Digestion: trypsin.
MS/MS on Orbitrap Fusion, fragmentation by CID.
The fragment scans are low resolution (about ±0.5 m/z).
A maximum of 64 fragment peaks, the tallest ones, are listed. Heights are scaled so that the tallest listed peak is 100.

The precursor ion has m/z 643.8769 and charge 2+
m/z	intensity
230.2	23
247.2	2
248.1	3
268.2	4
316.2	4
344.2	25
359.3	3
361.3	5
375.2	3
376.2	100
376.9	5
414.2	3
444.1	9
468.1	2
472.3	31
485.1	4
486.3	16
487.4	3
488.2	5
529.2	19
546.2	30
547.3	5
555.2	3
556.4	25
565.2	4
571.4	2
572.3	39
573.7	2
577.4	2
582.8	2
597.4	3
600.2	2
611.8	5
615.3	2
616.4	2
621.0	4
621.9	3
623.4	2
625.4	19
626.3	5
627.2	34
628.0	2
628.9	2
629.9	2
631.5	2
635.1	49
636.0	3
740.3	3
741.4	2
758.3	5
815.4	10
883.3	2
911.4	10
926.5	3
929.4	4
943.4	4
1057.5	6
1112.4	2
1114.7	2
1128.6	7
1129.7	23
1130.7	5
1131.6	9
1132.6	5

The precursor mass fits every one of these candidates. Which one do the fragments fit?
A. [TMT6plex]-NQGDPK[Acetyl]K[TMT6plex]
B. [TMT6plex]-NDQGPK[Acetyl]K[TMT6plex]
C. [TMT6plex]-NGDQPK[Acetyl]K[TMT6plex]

[TMT6plex]-NQGDPK[Acetyl]K[TMT6plex] (A).

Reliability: very likely
Peak annotations: y1 at 376.2; p-H2O(2+) at 635.1; b4-NH3 at 627.2; b2 at 472.3; y2 at 546.2; b1 at 344.2; y3-H2O at 625.4; b3 at 529.2; b6 at 911.4; y5 at 815.4; a2 at 444.1; y2 isotope at 547.3; y6 at 943.4; a1 at 316.2; y4-H2O at 740.3; y6-NH3 at 926.5; y1-NH3 at 359.3; b4-NH3 isotope at 628.0